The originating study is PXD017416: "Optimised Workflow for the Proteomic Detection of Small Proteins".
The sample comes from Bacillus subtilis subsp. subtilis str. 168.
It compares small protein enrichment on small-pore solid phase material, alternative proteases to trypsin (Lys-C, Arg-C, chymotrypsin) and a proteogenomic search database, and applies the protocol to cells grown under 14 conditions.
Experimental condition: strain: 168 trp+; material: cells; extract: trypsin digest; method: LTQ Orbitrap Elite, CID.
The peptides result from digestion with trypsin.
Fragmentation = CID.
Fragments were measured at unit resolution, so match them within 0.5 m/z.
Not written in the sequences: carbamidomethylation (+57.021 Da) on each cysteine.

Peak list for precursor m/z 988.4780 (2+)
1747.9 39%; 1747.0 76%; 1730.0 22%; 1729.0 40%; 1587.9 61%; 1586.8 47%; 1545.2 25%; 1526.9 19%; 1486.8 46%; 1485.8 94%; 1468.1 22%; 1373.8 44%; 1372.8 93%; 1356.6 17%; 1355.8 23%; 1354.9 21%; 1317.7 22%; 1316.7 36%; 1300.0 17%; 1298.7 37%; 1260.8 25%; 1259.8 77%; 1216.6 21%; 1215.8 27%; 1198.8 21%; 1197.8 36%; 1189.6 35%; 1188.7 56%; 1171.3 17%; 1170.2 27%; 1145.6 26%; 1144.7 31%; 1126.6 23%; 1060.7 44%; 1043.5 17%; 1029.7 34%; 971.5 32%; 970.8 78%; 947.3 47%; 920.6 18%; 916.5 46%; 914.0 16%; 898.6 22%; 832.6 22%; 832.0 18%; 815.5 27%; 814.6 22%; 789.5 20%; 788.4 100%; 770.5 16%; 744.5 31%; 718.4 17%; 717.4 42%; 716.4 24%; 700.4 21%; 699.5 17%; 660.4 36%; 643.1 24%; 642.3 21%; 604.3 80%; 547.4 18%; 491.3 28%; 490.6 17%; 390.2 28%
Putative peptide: MNSVDLTADLQALLTCPN [99%]
Mods: only the fixed ones
Formula: C82H138N22O30S2
Theoretical neutral mass: 1974.9391 Da
Precursor error: +1.2 ppm
Intensity explained: 75%
Cleavages seen: 12 of 17
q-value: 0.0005
From protein: Phosphoenolpyruvate carboxykinase (ATP) (pckA, P54418)
Species: Bacillus subtilis
Peptide ends: one end was not made by the enzyme
Order taken from the database: M1-D5, P17-N18
Matched peaks:
ion	m/z
y3	390.2
y4	491.3
b5	547.4
y5	604.3
b6-H2O	642.3
b6	660.4
y6-H2O	699.5
y6-NH3	700.4
y6	717.4
y6 iso1	718.4
b7-NH3	744.5
y7-H2O	770.5
y7	788.4
y7 iso1	789.5
b8-H2O	814.6
b8-NH3	815.5
b8	832.6
y8-H2O	898.6
y8	916.5
b9	947.3
y9	1029.7
b10-NH3	1043.5
b10	1060.7
y10-H2O	1126.6
y10	1144.7
y10 iso1	1145.6
b11	1188.7
b11 iso1	1189.6
y11	1215.8
b12	1259.8
b12 iso1	1260.8
y12	1316.7
y12 iso1	1317.7
b13-NH3	1355.8
b13-NH3 iso1	1356.6
b13	1372.8
b13 iso1	1373.8
b14	1485.8
b14 iso1	1486.8
b15	1586.8
b16-H2O	1729.0
b16-H2O iso1	1730.0
b16	1747.0
b16 iso1	1747.9